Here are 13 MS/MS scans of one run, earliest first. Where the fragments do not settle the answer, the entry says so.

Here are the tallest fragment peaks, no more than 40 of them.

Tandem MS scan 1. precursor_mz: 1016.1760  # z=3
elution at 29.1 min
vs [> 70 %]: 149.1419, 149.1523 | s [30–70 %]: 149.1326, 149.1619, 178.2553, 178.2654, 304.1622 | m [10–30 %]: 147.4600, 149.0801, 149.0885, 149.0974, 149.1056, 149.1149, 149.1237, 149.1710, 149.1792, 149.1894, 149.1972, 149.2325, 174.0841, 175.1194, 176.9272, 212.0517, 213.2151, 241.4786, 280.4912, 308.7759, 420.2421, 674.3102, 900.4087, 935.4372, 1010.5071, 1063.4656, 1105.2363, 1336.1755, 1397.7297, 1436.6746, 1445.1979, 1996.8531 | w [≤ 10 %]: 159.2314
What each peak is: y2 = 304.1622; y1 = 175.1194; y8 = 900.4087; b5 = 935.4372; y9 = 1063.4656; y6 = 674.3102; b1 = 420.2421
Plausible peptides: {"(+304.21)-DDREDITHTYK(+304.21)YPEGSPEER as its M+1 isotope": "very likely"}
PTMs: a TMTpro tag on the N-terminus and a TMTpro tag on K11
Calculated mass: 3044.4973 Da
Bonds covered: 7 of 19
Protein match: Protein-glutamine gamma-glutamyltransferase 2 (Tgm2, P21981)
Position in protein: 434-453
Order not fixed by the main ion series: D2-D5, I6-K11, P13-E14, G15-E18

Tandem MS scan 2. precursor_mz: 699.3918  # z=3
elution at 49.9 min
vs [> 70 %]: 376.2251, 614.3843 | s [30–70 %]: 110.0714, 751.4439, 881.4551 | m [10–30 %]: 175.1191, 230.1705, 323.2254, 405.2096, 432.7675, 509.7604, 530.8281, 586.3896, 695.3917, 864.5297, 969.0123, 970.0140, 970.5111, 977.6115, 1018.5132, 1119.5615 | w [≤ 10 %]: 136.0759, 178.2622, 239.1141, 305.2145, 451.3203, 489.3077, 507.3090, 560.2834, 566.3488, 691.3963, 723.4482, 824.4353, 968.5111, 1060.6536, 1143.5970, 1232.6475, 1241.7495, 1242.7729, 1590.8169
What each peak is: b4^2 = 376.2251; b3 = 614.3843; immonium H = 110.0714; y5 = 881.4551; b4 = 751.4439; b5^2 = 432.7675; a3 = 586.3896; y6 = 1018.5132; b7-H2O^2 = 530.8281; y7 = 1119.5615; y6^2 = 509.7604; b5 = 864.5297; b6 = 977.6115; y3 = 695.3917; intact tag = 305.2145; y2 = 566.3488; y8 = 1232.6475; a4 = 723.4482; y4 = 824.4353; internal EEK(+304.21) = 691.3963; internal TH = 239.1141; b6^2 = 489.3077; b7-H2O = 1060.6536; y7^2 = 560.2834
Plausible peptides: {"(+304.21)-N(-17.03)LVHIITHGEEK(+304.21)D": "likely"}

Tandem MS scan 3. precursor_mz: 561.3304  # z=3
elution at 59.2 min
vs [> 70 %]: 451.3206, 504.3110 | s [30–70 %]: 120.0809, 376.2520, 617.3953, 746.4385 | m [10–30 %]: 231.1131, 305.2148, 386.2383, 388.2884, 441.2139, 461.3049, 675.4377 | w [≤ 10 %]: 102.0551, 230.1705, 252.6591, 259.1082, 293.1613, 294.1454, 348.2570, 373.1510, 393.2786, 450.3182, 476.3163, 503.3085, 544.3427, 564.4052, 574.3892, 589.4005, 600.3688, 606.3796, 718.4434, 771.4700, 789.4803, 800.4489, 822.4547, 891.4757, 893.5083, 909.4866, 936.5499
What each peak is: y1 = 451.3206; b2 = 504.3110; b4 = 746.4385; immonium F = 120.0809; b3 = 617.3953; b1 = 376.2520; intact tag = 305.2148; y3-NH3 = 675.4377; a3 = 589.4005; a4 = 718.4434; immonium E = 102.0551; b3-NH3 = 600.3688; y2 = 564.4052; a2 = 476.3163; y4 = 789.4803; a1 = 348.2570; b5 = 893.5083; internal FN(-17.03)Q = 373.1510; y5 = 936.5499; y4-H2O = 771.4700
Plausible peptides: {"(+304.21)-AQLEFN(-17.03)QIK(+304.21)": "toss-up", "(+304.21)-AQLEFNQ(-17.03)IK(+304.21)": "long shot"}
Same sequence; the site is what is uncertain.

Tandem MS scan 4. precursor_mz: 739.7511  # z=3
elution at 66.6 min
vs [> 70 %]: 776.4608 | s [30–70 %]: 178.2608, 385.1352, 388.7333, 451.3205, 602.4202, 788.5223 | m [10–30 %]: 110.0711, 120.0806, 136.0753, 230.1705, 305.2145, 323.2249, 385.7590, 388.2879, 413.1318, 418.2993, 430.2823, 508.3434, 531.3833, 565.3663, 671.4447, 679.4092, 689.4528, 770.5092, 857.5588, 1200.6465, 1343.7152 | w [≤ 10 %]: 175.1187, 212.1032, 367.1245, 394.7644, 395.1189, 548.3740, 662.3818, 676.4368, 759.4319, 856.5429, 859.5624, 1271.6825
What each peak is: y4 = 776.4608; b5 = 788.5223; y1 = 451.3205; y4^2 = 388.7333; b3 = 602.4202; b4 = 689.4528; b5-H2O = 770.5092; b4-H2O = 671.4447; y2 = 565.3663; intact tag = 305.2145; b1 = 418.2993; y3 = 679.4092; b2 = 531.3833; b9 = 1200.6465; internal AD(-18.01)DE = 413.1318; internal PN = 212.1032; b10 = 1271.6825; y3-NH3 = 662.3818; b6 = 859.5624; y4-NH3 = 759.4319
Plausible peptides: {"(+304.21)-LIASVAD(-18.01)DEAAVPNNK(+304.21)": "long shot", "(+304.21)-LIASVADD(-18.01)EAAVPNNK(+304.21)": "long shot", "(+304.21)-LIASVADDE(-18.01)AAVPNNK(+304.21)": "long shot"}
Same sequence; the site is what is uncertain.
Protein match: L-lactate dehydrogenase B chain (Ldhb, P16125)
Position in protein: 8-23

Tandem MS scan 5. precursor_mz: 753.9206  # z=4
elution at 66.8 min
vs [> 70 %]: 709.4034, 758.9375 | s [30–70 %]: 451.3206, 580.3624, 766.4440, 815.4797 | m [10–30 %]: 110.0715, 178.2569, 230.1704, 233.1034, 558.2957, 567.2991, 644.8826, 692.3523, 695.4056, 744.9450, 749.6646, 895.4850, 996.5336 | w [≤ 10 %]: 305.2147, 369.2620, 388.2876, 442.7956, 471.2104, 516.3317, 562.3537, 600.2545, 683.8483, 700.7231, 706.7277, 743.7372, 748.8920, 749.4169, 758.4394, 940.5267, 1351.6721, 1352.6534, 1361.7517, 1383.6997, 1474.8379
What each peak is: b6^2 = 709.4034; b7^2 = 758.9375; y2 = 580.3624; b8^2 = 815.4797; y3 = 766.4440; y1 = 451.3206; b5^2 = 644.8826; y4 = 895.4850; y5 = 996.5336; y8^2 = 692.3523; immonium H = 110.0715; prec-NH3^4 = 749.6646; y6^2 = 567.2991; y6-H2O^2 = 558.2957; intact tag = 305.2147; y2-H2O = 562.3537; b1^2 = 369.2620; b2^2 = 442.7956; y8 = 1383.6997; y9^2 = 748.8920; b12^3 = 706.7277; prec-H2O^4 = 749.4169; b10^2 = 940.5267; b3^2 = 516.3317
Plausible peptides: {"(+304.21)-K(+304.21)FFQEEVIPH(+15.99)HTEWEK(+304.21)": "toss-up", "(+304.21)-K(+304.21)FFQEEVIP(+15.99)HHTEWEK(+304.21)": "long shot"}
Same sequence; the site is what is uncertain.

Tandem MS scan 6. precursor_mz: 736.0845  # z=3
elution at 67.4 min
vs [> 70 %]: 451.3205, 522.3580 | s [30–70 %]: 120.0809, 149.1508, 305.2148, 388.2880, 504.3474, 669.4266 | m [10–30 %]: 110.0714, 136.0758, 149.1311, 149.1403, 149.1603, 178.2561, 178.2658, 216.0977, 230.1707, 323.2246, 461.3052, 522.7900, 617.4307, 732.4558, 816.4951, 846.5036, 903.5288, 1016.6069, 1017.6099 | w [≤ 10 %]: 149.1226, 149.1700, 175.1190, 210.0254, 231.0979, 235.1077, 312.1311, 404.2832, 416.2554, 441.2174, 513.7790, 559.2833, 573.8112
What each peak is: y1 = 451.3205; y2 = 522.3580; y3 = 669.4266; immonium F = 120.0809; b2 = 504.3474; intact tag = 305.2148; y4 = 816.4951; y5 = 903.5288; b4 = 732.4558; b3 = 617.4307; b7-NH3^2 = 522.7900; y6+i = 1017.6099; y6 = 1016.6069; internal NT = 216.0977; b5 = 846.5036; internal SF = 235.1077; internal TE = 231.0979
Plausible peptides: {"AK(+304.21)LDNNTELSFFAK(+304.21)": "near certain"}
PTMs: a TMTpro tag on K2 and a TMTpro tag on K14
Calculated mass: 2205.2291 Da
Bonds covered: 10 of 13
Protein match: Isocitrate dehydrogenase [NADP] cytoplasmic (Idh1, O88844)
Position in protein: 344-357
Order not fixed by the main ion series: A1-K2, N6-E8

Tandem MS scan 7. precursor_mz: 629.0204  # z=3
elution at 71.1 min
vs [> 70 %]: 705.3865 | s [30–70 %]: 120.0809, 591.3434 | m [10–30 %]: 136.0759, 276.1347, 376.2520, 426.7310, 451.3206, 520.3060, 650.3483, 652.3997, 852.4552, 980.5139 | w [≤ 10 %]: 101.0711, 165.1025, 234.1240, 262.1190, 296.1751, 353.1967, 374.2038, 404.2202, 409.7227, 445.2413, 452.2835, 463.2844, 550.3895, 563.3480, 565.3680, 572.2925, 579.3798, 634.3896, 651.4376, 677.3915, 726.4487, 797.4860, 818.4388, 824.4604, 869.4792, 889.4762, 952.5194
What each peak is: immonium F = 120.0809; y1 = 451.3206; b3 = 650.3483; immonium Q = 101.0711; b5 = 818.4388; y3 = 726.4487; y2 = 579.3798; b6 = 889.4762; y4 = 797.4860
Plausible peptides: {"(+304.21)-D(-18.01)FTPAAQAAFQK(+304.21)": "toss-up", "(+304.21)-DFT(-18.01)PAAQAAFQK(+304.21)": "long shot"}
Same sequence; the site is what is uncertain.

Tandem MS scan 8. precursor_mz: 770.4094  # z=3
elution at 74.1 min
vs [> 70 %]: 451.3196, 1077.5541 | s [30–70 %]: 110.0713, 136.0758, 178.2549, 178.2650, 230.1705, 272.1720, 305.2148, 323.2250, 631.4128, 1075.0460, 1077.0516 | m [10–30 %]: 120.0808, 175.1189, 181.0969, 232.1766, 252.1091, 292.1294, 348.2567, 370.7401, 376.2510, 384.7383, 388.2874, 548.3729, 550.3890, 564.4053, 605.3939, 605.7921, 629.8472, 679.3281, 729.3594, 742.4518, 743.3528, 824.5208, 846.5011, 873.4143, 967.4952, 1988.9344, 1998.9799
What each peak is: y1 = 451.3196; immonium H = 110.0713; immonium Y = 136.0758; intact tag = 305.2148; y4 = 824.5208; b10^2 = 743.3528; b8^2 = 605.7921; immonium F = 120.0808; b1 = 376.2510; y13^2 = 967.4952; b9^2 = 679.3281; b12^2 = 873.4143; a1 = 348.2567; y2 = 564.4053
Plausible peptides: {"(+304.21)-AFQEAAEHFQPYIK(+304.21) and a sodium ion in place of a proton (+21.982 Da), position not fixed by the fragments": "toss-up"}

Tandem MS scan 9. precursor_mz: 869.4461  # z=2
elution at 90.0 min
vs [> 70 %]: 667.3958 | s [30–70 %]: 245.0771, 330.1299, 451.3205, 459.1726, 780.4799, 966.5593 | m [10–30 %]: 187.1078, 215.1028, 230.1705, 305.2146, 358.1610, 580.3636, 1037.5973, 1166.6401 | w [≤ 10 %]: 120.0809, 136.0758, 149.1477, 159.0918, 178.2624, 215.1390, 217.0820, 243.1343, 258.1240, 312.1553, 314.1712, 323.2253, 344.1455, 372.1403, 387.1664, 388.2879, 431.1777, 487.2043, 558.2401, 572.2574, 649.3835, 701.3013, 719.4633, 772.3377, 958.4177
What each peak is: y3 = 667.3958; y4 = 780.4799; y1 = 451.3205; internal DE = 245.0771; b4 = 459.1726; b3 = 330.1299; y5 = 966.5593; y2 = 580.3636; b2 = 215.1028; a2 = 187.1078; y6 = 1037.5973; internal DEI = 358.1610; y7 = 1166.6401; intact tag = 305.2146; internal EI = 243.1343; immonium W = 159.0918; internal VDE = 344.1455; a4 = 431.1777; b5 = 572.2574; internal DEIE = 487.2043; b7 = 772.3377; internal IEA = 314.1712; b8 = 958.4177; b6 = 701.3013; internal AW = 258.1240; internal SE = 217.0820; internal EI-CO = 215.1390; internal EAW = 387.1664; y3-H2O = 649.3835
Plausible peptides: {"DVDEIEAWISEK(+304.21)": "near certain"}
PTMs: a TMTpro tag on K12
Calculated mass: 1736.8793 Da
Bonds covered: 10 of 11
Protein match: Spectrin alpha chain, non-erythrocytic 1 (Sptan1, P16546)
Position in protein: 1559-1570
Order not fixed by the main ion series: D1-V2

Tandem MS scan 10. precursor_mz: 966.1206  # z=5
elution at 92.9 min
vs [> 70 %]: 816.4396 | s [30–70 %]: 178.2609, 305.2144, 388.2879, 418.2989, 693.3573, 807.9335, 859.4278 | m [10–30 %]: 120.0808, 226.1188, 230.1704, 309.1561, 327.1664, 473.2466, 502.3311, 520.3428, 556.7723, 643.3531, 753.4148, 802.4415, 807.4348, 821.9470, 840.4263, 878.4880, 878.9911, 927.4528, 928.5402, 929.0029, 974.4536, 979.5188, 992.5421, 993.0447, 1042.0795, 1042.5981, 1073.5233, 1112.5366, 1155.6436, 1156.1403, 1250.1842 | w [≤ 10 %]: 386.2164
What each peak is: b9^2 = 816.4396; b3 = 693.3573; y8 = 859.4278; b1 = 418.2989; intact tag = 305.2144; b9-NH3^2 = 807.9335; internal PQT = 327.1664; internal PQ = 226.1188; immonium F = 120.0808; b9-H2O^2 = 807.4348; internal PQT-H2O = 309.1561; y19^2+i = 1156.1403; y13^2+i = 878.9911; y12^2 = 821.9470; b4 = 840.4263; y6 = 643.3531; y10 = 1073.5233; y15^2+i = 993.0447; y11^2 = 753.4148; y16^2 = 1042.0795; y9 = 974.4536; y4 = 473.2466; internal SK(+304.21) = 520.3428; y13^2 = 878.4880; b5 = 927.4528; y19^2 = 1155.6436; b12^2 = 979.5188; b11^2 = 929.0029; y15^2 = 992.5421; b7 = 1112.5366; internal SK(+304.21)-H2O = 502.3311; y3 = 386.2164
Plausible peptides: {"(+304.21)-IC(+57.02)DFSNASK(+304.21)PQTIQESTGGIVEVLHK(+304.21)VDSEGISPNR as its M+1 isotope": "very likely"}
PTMs: a TMTpro tag on the N-terminus, carbamidomethylation on C2, a TMTpro tag on K9 and a TMTpro tag on K26
Calculated mass: 4824.5538 Da
Bonds covered: 20 of 35
Protein match: Peroxisomal multifunctional enzyme type 2 (Hsd17b4, P51660)
Position in protein: 276-311
Order not fixed by the main ion series: C2-D3, N6-A7, S8-K9, P10-Q11, I13-T17, G18-I20, E22-V23, S29-E30, G31-I32, P34-R36

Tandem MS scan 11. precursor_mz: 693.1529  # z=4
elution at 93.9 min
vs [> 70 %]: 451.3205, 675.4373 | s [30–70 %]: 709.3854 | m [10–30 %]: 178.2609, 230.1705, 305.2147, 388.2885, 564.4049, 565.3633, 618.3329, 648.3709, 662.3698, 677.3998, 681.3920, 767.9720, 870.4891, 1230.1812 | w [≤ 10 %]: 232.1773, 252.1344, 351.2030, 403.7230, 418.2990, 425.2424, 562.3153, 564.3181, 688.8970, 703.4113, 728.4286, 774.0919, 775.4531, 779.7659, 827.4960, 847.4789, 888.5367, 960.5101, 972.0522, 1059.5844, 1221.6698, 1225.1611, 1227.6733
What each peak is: y1 = 451.3205; y8^2 = 618.3329; intact tag = 305.2147; y2 = 565.3633; b3 = 662.3698; b8^2 = 767.9720; y3 = 728.4286; b4 = 775.4531; y4 = 827.4960; b5 = 888.5367; b1 = 418.2990; y13^3 = 703.4113; prec-NH3^4 = 688.8970; b12^2 = 972.0522
Plausible peptides: {"(+304.21)-LEDLIVK(+304.21)DGLTDVYNK(+304.21) with a sodium ion in place of a proton (+21.982 Da) (unlocalised)": "very likely"}
Protein match: Acetyl-CoA acetyltransferase, mitochondrial (Acat1, Q8QZT1)
Position in protein: 172-187

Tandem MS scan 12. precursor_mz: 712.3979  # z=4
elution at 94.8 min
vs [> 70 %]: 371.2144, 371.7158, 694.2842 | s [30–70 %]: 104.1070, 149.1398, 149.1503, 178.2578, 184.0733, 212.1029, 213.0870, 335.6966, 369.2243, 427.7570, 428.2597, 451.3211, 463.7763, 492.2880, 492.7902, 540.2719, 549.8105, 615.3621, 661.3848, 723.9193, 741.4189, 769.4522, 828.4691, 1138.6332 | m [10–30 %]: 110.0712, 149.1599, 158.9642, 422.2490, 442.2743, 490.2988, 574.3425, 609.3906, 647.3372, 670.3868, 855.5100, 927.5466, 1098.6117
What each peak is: b4 = 769.4522; y3 = 369.2243; b11^2 = 723.9193; b3^2 = 335.6966; y7 = 828.4691; y5 = 615.3621; y10 = 1138.6332; b6^2 = 490.2988; immonium H = 110.0712; y8 = 927.5466; b3 = 670.3868; b8^2 = 574.3425
Plausible peptides: {"(+304.21)-DLHVPIPAVAEM(+15.99)NPNVNVFVPPR as its M+1 isotope": "very likely"}
PTMs: a TMTpro tag on the N-terminus and oxidation on M12
Calculated mass: 2844.5281 Da
Bonds covered: 10 of 22
Protein match: Immunoglobulin heavy constant mu (Ighm, P01872)
Position in protein: 98-120
Order not fixed by the main ion series: D1-H3, P5-I6, P7-A8, V9-E11, M12-N13, P14-N15, N17-V18, F19-V20, P21-R23

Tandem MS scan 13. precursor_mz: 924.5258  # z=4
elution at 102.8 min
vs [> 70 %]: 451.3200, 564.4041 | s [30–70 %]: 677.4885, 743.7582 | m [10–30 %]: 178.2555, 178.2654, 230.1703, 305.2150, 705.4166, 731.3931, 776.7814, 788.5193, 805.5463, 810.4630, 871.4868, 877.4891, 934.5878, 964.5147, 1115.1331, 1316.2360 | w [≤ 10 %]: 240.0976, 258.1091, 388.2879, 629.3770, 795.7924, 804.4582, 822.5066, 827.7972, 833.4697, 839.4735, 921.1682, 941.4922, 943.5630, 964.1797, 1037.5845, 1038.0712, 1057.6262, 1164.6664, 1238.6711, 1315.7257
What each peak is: y2 = 564.4041; y1 = 451.3200; b11^3 = 743.7582; y3 = 677.4885; b15^3 = 877.4891; b11^2 = 1115.1331; b12^3 = 776.7814; y4 = 805.5463; b17^3+i = 964.5147; b13^3 = 810.4630; b10^3 = 705.4166; y4-NH3 = 788.5193; y5 = 934.5878; y17^2 = 1316.2360; intact tag = 305.2150; b10^2 = 1057.6262; b12^2 = 1164.6664; b14^3 = 839.4735; b6^2 = 822.5066; b8^2 = 943.5630; internal EQ = 258.1091; b17^3 = 964.1797; b8^3 = 629.3770; b16^3 = 921.1682; b15^2 = 1315.7257; internal EQ-H2O = 240.0976
Plausible peptides: {"(+304.21)-EK(+304.21)S(-18.01)EFK(+304.21)LELDDVTSNMEQIIK(+304.21)": "long shot", "(+304.21)-E(-18.01)K(+304.21)SEFK(+304.21)LELDDVTSNMEQIIK(+304.21)": "long shot", "(+304.21)-EK(+304.21)SE(-18.01)FK(+304.21)LELDDVTSNMEQIIK(+304.21)": "long shot"}
Same sequence; the site is what is uncertain.

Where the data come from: The sample was sourced from Mus musculus. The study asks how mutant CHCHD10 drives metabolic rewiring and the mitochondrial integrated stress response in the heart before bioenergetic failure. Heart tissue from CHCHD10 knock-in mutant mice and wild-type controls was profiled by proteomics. The sample: material: heart. Digestion protease: trypsin. Fragmentation: HCD; instrument: Orbitrap Fusion Lumos.